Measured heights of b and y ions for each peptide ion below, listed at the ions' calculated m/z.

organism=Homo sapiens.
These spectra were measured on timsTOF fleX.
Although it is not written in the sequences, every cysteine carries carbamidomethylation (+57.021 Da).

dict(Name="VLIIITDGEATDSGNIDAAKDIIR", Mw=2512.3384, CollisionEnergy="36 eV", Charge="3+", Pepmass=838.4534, productMz=np.array([213.160, 326.244, 401.287, 439.328, 516.314, 552.412, 636.849, 653.460, 744.886, 768.487, 780.405, 786.483, 844.926, 873.437, 901.510, 930.950, 954.551, 981.474, 1025.588, 1038.016, 1094.558, 1151.100, 1185.659, 1207.642]), I=np.array([2759, 2561, 3794, 4680, 4138, 3054, 6060, 2069, 5073, 2217, 1576, 3005, 2808, 3989, 1774, 5420, 4236, 6748, 3054, 10000, 5518, 3005, 1084, 3547]), ion=["b2", "b3", "y3", "b4", "y4", "b5", "y12(2+)", "b6", "y14(2+)", "b7", "y15(2+)", "y7", "y16(2+)", "y17(2+)", "y8", "y18(2+)", "b9", "y19(2+)", "b10", "y20(2+)", "y21(2+)", "y22(2+)", "y11", "y23(2+)"])

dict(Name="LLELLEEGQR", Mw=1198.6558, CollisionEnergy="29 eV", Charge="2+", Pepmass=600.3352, productMz=np.array([227.175, 303.178, 356.218, 360.199, 469.302, 489.242, 582.386, 618.284, 711.429, 731.368, 840.471, 844.452, 897.493, 973.495, 1025.551, 1086.579]), I=np.array([2025, 1055, 3896, 1589, 2925, 2109, 577, 9028, 801, 10000, 717, 6865, 1224, 5752, 605, 1786]), ion=["b2", "y2", "b3", "y3", "b4", "y4", "b5", "y5", "b6", "y6", "b7", "y7", "b8", "y8", "b9", "y9"])

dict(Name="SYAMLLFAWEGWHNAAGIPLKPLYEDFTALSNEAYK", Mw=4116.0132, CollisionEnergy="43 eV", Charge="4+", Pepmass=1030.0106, productMz=np.array([251.103, 310.176, 322.140, 381.213, 448.230, 453.180, 498.753, 566.264, 624.299, 679.348, 711.331, 824.415, 826.417, 889.411, 895.452, 897.454, 953.441, 996.500, 1009.983, 1050.038, 1083.533, 1135.091, 1143.568, 1212.576, 1258.595, 1269.597, 1331.679, 1365.699]), I=np.array([3835, 4285, 3533, 4211, 3533, 6313, 6992, 6167, 4661, 5186, 3760, 4436, 4587, 4812, 10000, 3909, 2030, 3008, 4211, 4436, 2482, 5039, 752, 4285, 3308, 4285, 5791, 5640]), ion=["b2", "y2", "b3", "y3", "y8(2+)", "b4", "y9(2+)", "b5", "y5", "b6", "y6", "y7", "b7", "b15(2+)", "y8", "b8", "b17(2+)", "y9", "b18(2+)", "y18(2+)", "b9", "y20(2+)", "y10", "b10", "y11", "b11", "y24(2+)", "b24(2+)"])

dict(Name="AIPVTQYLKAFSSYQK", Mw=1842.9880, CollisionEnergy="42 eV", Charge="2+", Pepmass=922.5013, productMz=np.array([381.250, 438.235, 482.297, 525.267, 612.299, 759.367, 773.419, 830.404, 886.503, 958.499, 1071.583, 1234.647]), I=np.array([3765, 3655, 6772, 6772, 8604, 8066, 5269, 8281, 4087, 3010, 10000, 9463]), ion=["b4", "y3", "b5", "y4", "y5", "y6", "b7", "y7", "b8", "y8", "y9", "y10"])

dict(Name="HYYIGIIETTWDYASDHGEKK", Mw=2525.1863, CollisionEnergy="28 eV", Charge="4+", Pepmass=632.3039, productMz=np.array([430.737, 461.272, 464.193, 495.258, 545.782, 577.277, 598.331, 634.298, 668.302, 718.826, 747.382, 769.350, 800.390, 833.871, 860.466, 871.427, 890.413, 989.509, 1034.490, 1149.517]), I=np.array([10000, 840, 7393, 1848, 4873, 6387, 6304, 8403, 6133, 9243, 5967, 6470, 924, 9746, 8320, 5796, 8657, 8403, 6304, 7227]), ion=["b7(2+)", "y4", "b3", "b8(2+)", "b9(2+)", "b4", "y5", "b5", "y11(2+)", "y12(2+)", "b6", "y13(2+)", "y7", "y14(2+)", "b7", "y8", "y15(2+)", "b8", "y9", "y10"])

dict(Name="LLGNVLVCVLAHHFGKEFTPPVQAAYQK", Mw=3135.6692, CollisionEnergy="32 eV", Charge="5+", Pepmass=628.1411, productMz=np.array([398.240, 438.235, 452.748, 497.308, 501.274, 509.272, 580.309, 708.367, 709.461, 807.436, 855.946, 869.491, 879.995, 904.489, 924.476, 1001.541, 1102.589, 1214.615]), I=np.array([2354, 3071, 7256, 4119, 5752, 4509, 10000, 9414, 2157, 4968, 3530, 3530, 7388, 4575, 8564, 4314, 3987, 4641]), ion=["b4", "y3", "y8(2+)", "b5", "y9(2+)", "y4", "y5", "y6", "b7", "y7", "y15(2+)", "b8", "b16(2+)", "y8", "y16(2+)", "y9", "y10", "y21(2+)"])

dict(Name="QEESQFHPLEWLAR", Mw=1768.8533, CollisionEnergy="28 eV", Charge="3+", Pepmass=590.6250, productMz=np.array([359.240, 545.319, 584.817, 648.846, 674.362, 692.362, 756.883, 884.499, 886.369]), I=np.array([5889, 4556, 8442, 7222, 4111, 6445, 9331, 10000, 7109]), ion=["y3", "y4", "y9(2+)", "y10(2+)", "y5", "y11(2+)", "y12(2+)", "y7", "b7"])

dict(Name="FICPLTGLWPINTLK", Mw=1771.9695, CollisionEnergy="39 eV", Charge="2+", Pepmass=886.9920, productMz=np.array([261.160, 361.245, 421.190, 475.287, 518.243, 588.372, 631.327, 685.424, 732.375, 789.396, 871.504, 902.480, 984.588, 1041.609, 1088.560, 1142.657, 1298.697, 1352.794, 1412.740, 1512.824, 1513.787, 1625.908]), I=np.array([3743, 2488, 10000, 2585, 2512, 1453, 1897, 1724, 1503, 2069, 2463, 246, 591, 1871, 1847, 2463, 1331, 1699, 1331, 1626, 911, 690]), ion=["b2", "y3", "b3", "y4", "b4", "y5", "b5", "y6", "b6", "b7", "y7", "b8", "y8", "y9", "b9", "y10", "b11", "y12", "b12", "y13", "b13", "y14"])

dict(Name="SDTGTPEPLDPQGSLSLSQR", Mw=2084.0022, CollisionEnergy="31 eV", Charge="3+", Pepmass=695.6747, productMz=np.array([303.178, 361.135, 390.210, 395.725, 424.235, 462.183, 488.265, 503.294, 536.791, 590.326, 594.304, 688.278, 699.373, 703.410, 785.331, 790.442, 812.420, 847.463, 898.415, 941.979, 975.522, 1013.442, 1072.575, 1187.601, 1238.554, 1582.723]), I=np.array([3291, 6265, 3481, 6899, 4746, 3037, 5444, 7529, 9810, 7910, 3923, 3481, 10000, 5825, 5635, 6836, 7280, 7720, 5698, 5127, 1898, 3418, 4495, 2659, 2786, 1709]), ion=["y2", "b4", "y3", "y7(2+)", "y8(2+)", "b5", "y9(2+)", "y4", "y10(2+)", "y5", "y11(2+)", "b7", "y13(2+)", "y6", "b8", "y7", "y15(2+)", "y8", "b9", "y18(2+)", "y9", "b10", "y10", "y11", "b12", "b16"])

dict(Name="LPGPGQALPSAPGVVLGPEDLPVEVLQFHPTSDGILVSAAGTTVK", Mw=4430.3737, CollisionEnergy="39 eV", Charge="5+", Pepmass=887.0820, productMz=np.array([347.229, 448.277, 505.298, 576.335, 621.336, 647.372, 710.388, 734.404, 734.420, 833.473, 946.557, 989.541, 1143.616, 1233.666, 1242.684, 1341.753]), I=np.array([10000, 4841, 1528, 3120, 3440, 3757, 2612, 5098, 3950, 3630, 4585, 3567, 3821, 3757, 1528, 1465]), ion=["y3", "y4", "y5", "y6", "b7", "y7", "y15(2+)", "y8", "b8", "y9", "y10", "b11", "b13", "y24(2+)", "b14", "b15"])